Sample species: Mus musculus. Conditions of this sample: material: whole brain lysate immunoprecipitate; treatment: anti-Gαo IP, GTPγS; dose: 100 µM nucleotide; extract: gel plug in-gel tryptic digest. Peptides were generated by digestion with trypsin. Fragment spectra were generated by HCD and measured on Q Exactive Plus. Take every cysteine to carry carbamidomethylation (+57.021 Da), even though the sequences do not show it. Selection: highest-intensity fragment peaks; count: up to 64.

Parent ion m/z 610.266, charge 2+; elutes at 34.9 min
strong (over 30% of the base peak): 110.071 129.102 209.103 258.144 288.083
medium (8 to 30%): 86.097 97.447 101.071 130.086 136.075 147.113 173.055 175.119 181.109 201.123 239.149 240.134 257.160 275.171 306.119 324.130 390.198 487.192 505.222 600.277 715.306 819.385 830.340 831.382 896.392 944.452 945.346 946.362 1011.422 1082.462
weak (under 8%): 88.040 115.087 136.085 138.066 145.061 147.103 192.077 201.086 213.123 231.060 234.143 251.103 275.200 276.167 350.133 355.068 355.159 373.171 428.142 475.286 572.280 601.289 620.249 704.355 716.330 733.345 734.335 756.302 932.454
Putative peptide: HADYLN(deam)DDQK
Assignment confidence: 99%
Modifications: deamidation on N6
Formula: C51H74N14O21
Intensity explained: 75%
Bonds covered: 9 of 9
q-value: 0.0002
Protein: Unconventional myosin-Va (Myo5a, Q99104)
Position in protein: 1517-1526
Taxon: Mus musculus
Precursor neutral mass: 1218.517 Da
Assignments: 110.071 Imm-H, 129.102 y1-H2O, 209.103 b2, 258.144 y2-NH3, 147.113 y1, 275.171 y2, 257.160 y2-H2O, 130.086 y1-NH3, 181.109 a2, 86.097 Imm-L/I, 487.192 b4, 306.119 b3-H2O, 136.075 Imm-Y, 945.346 b8, 1082.462 y9, 1011.422 y8, 324.130 b3, 505.222 y4, 600.277 b5, 896.392 y7, 830.340 b7, 715.306 b6, 101.071 Imm-Q, 390.198 y3, 620.249 y5, 373.171 y3-NH3, 350.133 internal ADY, 572.280 a5, 88.040 Imm-D, 231.060 internal N(deam)D, 733.345 y6